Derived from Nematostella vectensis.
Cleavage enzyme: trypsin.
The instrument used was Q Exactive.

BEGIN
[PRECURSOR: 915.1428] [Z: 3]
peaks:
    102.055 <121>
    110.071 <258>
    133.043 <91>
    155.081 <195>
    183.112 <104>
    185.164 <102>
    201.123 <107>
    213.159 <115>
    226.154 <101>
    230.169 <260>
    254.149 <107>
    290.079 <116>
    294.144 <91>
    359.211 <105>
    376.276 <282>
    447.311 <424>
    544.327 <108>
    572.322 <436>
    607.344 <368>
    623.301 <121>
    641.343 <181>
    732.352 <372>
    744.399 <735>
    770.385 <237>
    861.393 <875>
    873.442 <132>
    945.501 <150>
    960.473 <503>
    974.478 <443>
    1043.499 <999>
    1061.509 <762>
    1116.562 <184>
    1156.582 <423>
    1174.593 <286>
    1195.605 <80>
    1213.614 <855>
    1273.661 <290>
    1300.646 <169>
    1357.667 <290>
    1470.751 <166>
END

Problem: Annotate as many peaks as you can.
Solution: {"immonium E": 102.055, "immonium H": 110.071, "immonium C(cam)": 133.043, "PG internal": 155.081, "LS-H2O internal": 183.112, "LV-CO internal": 185.164, "LS internal": 201.123, "LV internal": 213.159, "whole tag": 230.169, "PGV internal": 254.149, "C[+57.0215]E internal": 290.079, "b1": 359.211, "y1": 376.276, "y2": 447.311, "a3": 544.327, "b3": 572.322, "y3": 607.344, "b4": 732.352, "y4": 744.399, "b5": 861.393, "y5": 873.442, "y6": 960.473, "b6": 974.478, "b7-H2O": 1043.499, "b7": 1061.509, "y8": 1116.562, "b8-H2O": 1156.582, "b8": 1174.593, "y9-H2O": 1195.605, "y9": 1213.614, "b9": 1273.661, "y10": 1300.646, "y11": 1357.667, "y12": 1470.751}

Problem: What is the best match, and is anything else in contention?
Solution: [+229.1629]-ENVC[+57.0215]ELSLVLGSPGVSEHC[+57.0215]AK[+229.1629]
Posterior probability: 99%